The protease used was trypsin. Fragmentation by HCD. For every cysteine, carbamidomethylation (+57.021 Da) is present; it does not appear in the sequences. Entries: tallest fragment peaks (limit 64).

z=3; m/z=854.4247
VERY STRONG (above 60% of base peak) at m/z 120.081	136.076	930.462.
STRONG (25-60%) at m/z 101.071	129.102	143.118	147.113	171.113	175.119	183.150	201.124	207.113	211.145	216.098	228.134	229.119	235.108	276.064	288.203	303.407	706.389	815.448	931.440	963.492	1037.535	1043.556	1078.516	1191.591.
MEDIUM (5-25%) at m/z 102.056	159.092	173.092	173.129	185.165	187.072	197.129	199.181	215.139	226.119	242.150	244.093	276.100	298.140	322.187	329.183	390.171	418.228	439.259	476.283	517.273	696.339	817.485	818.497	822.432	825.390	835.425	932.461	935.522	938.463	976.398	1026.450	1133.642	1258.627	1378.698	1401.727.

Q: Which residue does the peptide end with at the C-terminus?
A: Arginine [R].

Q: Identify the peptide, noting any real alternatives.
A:
* IEM(ox)LENDDLAPLIDQEALAEFR [high, 99%]

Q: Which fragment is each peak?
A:
  120.081 imm. F
  175.119 y1
  1078.516 y9
  963.492 y8
  706.389 y6
  101.071 imm. Q
  1191.591 y10
  976.398 b8
  226.119 y3 2+
  1401.727 y12
  835.425 y7
  322.187 y2
  215.139 a2
  390.171 b3
  102.056 imm. E

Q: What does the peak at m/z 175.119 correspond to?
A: The peak at m/z 175.119 is the ion y1, which here means the last residue (R), charge 1+.